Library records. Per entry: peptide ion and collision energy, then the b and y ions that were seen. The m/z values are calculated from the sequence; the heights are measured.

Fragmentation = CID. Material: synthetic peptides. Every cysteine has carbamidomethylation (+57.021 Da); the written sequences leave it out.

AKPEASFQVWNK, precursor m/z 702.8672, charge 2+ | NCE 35
200.1394|2.0 [b2] 261.1557|2.0 [y2] 447.2350|7.0 [y3] 497.2718|2.0 [b5] 546.3035|4.0 [y4]
584.3038|1.0 [b6] 603.3011|100.0 [y10(2+)] 667.3486|3.0 [y11(2+)] 674.3621|4.0 [y5] 731.3723|1.0 [b7]
821.4304|4.0 [y6] 859.4308|2.0 [b8] 908.4625|8.0 [y7] 958.4993|7.0 [b9] 979.4996|9.0 [y8]
1108.5422|3.0 [y9] 1144.5786|3.0 [b10] 1205.5950|67.0 [y10] 1258.6215|2.0 [b11]

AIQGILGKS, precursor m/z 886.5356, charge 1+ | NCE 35
291.1663|2.0 [y3] 313.1870|4.0 [b3] 370.2085|46.0 [b4] 404.2504|30.0 [y4] 483.2926|100.0 [b5]
517.3344|6.0 [y5] 574.3559|36.0 [y6] 596.3766|77.0 [b6] 653.3981|57.0 [b7] 702.4145|18.0 [y7]
781.4930|42.0 [b8] 815.4985|4.0 [y8]

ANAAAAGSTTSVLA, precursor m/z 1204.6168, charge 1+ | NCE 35
527.2573|2.0 [b7] 614.2892|4.0 [b8] 678.3668|2.0 [y7] 715.3369|2.0 [b9] 735.3883|4.0 [y8]
806.4254|5.1 [y9] 816.3846|9.1 [b10] 877.4625|4.0 [y10] 903.4166|8.1 [b11] 948.4996|34.4 [y11]
1002.4850|42.4 [b12] 1115.5691|100.0 [b13] 1133.5797|2.0 [y13]

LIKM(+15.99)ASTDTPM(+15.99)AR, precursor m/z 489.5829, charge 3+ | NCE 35
175.1190|2.9 [y1] 227.1754|19.1 [b2] 246.1561|26.5 [y2] 287.1751|5.9 [b5(2+)] 296.1496|10.3 [y5(2+)]
330.6911|8.8 [b6(2+)] 353.6631|1.5 [y6(2+)] 381.2149|8.8 [b7(2+)] 393.1915|4.4 [y3] 404.1869|5.9 [y7(2+)]
438.7284|27.9 [b8(2+)] 447.7029|5.9 [y8(2+)] 573.3429|8.8 [b5] 591.2919|23.5 [y5] 611.2963|44.1 [b11(2+)]
620.7867|100.0 [y11(2+)] 660.3749|8.8 [b6] 677.3287|8.8 [y12(2+)] 706.3188|17.7 [y6] 761.4226|5.9 [b7]
807.3665|7.4 [y7] 876.4495|4.4 [b8] 977.4972|5.9 [b9]

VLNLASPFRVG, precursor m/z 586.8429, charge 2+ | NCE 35
213.1598|7.0 [b2] 327.2027|21.0 [b3] 331.2088|4.0 [y3] 423.7452|2.0 [y8(2+)] 440.2867|22.0 [b4]
478.2773|3.0 [y4] 480.7667|11.0 [y9(2+)] 499.7927|38.0 [b9(2+)] 511.3239|51.0 [b5] 537.3087|4.0 [y10(2+)]
549.3269|41.0 [b10(2+)] 575.3300|49.0 [y5] 598.3559|10.0 [b6] 662.3621|100.0 [y6] 733.3992|65.0 [y7]
842.4771|2.0 [b8] 846.4832|11.0 [y8] 960.5261|20.0 [y9] 998.5782|13.0 [b9]

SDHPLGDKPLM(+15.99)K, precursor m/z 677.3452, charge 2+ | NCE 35
294.1482|2.8 [y2] 340.1252|20.8 [b3] 437.1779|1.4 [b4] 504.2850|16.7 [y4] 507.7863|18.1 [y9(2+)]
550.2620|9.7 [b5] 576.3157|100.0 [y10(2+)] 604.2924|11.1 [b11(2+)] 607.2834|2.8 [b6] 632.3800|34.7 [y5]
633.8292|12.5 [y11(2+)] 722.3104|31.9 [b7] 747.4069|4.2 [y6] 804.4284|15.3 [y7] 850.4053|9.7 [b8]
917.5125|11.1 [y8] 1014.5652|55.6 [y9] 1060.5422|2.8 [b10]

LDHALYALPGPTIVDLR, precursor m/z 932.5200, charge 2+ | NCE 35
288.2030|2.0 [y2] 437.2143|3.0 [b4] 550.2984|7.0 [b5] 713.3617|12.0 [b6] 714.4165|4.0 [y13(2+)]
784.3988|25.0 [b7] 813.4828|2.0 [y7] 818.4645|4.0 [y15(2+)] 870.5043|6.0 [y8] 897.4828|82.0 [b8]
967.5571|100.0 [y9] 994.5356|2.0 [b9] 1051.5571|1.0 [b10] 1080.6411|21.0 [y10] 1151.6783|19.0 [y11]
1314.7416|15.0 [y12] 1427.8257|5.0 [y13] 1461.8101|1.0 [b14] 1498.8628|2.0 [y14] 1576.8369|4.0 [b15]

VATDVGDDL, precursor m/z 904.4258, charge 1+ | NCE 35
272.1605|2.0 [b3] 387.1874|27.0 [b4] 419.1772|3.0 [y4] 486.2558|56.0 [b5] 518.2457|39.0 [y5]
543.2773|11.0 [b6] 633.2726|21.0 [y6] 658.3043|48.0 [b7] 734.3203|57.0 [y7] 773.3312|100.0 [b8]
805.3574|6.0 [y8]

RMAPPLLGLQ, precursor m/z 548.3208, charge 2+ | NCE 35
260.1605|9.0 [y2] 288.1489|2.0 [b2] 317.1819|32.0 [y3] 359.1860|42.0 [b3] 390.2335|3.0 [b7(2+)]
418.7442|27.0 [b8(2+)] 430.2660|28.0 [y4] 456.2387|3.0 [b4] 475.2862|88.0 [b9(2+)] 640.4028|3.0 [y6]
666.3755|32.0 [b6] 737.4556|41.0 [y7] 779.4597|83.0 [b7] 808.4927|2.0 [y8] 836.4811|36.0 [b8]
949.5652|100.0 [b9]

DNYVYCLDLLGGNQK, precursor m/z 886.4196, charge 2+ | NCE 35
365.2163|2.0 [y7(2+)] 389.2143|4.0 [y3] 393.1405|21.0 [b3] 446.2358|14.0 [y4] 492.2089|20.0 [b4]
503.2572|61.0 [y5] 616.3413|25.0 [y6] 640.8188|3.0 [y11(2+)] 655.2722|12.0 [b5] 690.3530|2.0 [y12(2+)]
729.4254|16.0 [y7] 771.8847|16.0 [y13(2+)] 815.3029|7.0 [b6] 828.9061|3.0 [y14(2+)] 844.4523|37.0 [y8]
928.3869|9.0 [b7] 957.5364|19.0 [y9] 1043.4138|9.0 [b8] 1117.5670|52.0 [y10] 1156.4979|18.0 [b9]
1269.5820|43.0 [b10] 1280.6304|100.0 [y11] 1326.6035|12.0 [b11] 1379.6987|22.0 [y12] 1383.6249|5.0 [b12]
1497.6678|3.0 [b13] 1542.7621|1.0 [y13] 1625.7264|5.0 [b14]

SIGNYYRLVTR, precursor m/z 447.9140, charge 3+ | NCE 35
201.1234|6.0 [b2] 404.2454|1.0 [y6(2+)] 427.7114|1.0 [b7(2+)] 542.7985|2.0 [y8(2+)] 571.3093|100.0 [y9(2+)]

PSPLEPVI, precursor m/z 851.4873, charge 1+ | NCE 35
282.1448|2.0 [b3] 328.2231|17.0 [y3] 395.2289|7.0 [b4] 457.2657|5.0 [y4] 524.2715|100.0 [b5]
621.3243|5.0 [b6] 667.4025|79.0 [y6] 720.3926|48.0 [b7] 754.4345|3.0 [y7]

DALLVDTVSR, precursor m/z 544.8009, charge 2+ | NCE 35
175.1190|2.0 [y1] 187.0713|6.0 [b2] 262.1510|11.0 [y2] 300.1554|45.0 [b3] 361.2194|5.0 [y3]
395.2269|2.0 [y7(2+)] 413.2395|53.0 [b4] 451.7689|16.0 [y8(2+)] 462.2671|8.0 [y4] 487.2875|4.0 [y9(2+)]
512.3079|44.0 [b5] 577.2940|59.0 [y5] 627.3348|5.0 [b6] 676.3624|100.0 [y6] 728.3825|5.0 [b7]
789.4465|48.0 [y7] 827.4509|9.0 [b8] 902.5306|5.0 [y8] 914.4829|5.0 [b9]

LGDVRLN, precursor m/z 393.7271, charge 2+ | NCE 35
133.0608|3.0 [y1] 171.1128|20.0 [b2] 246.1448|4.0 [y2] 286.1397|13.0 [b3] 308.6743|3.0 [y5(2+)]
327.7003|10.0 [b6(2+)] 337.1850|21.0 [y6(2+)] 385.2082|100.0 [b4] 402.2459|15.0 [y3] 501.3144|17.0 [y4]
541.3093|6.0 [b5] 616.3413|56.0 [y5] 654.3933|10.0 [b6] 673.3628|48.0 [y6]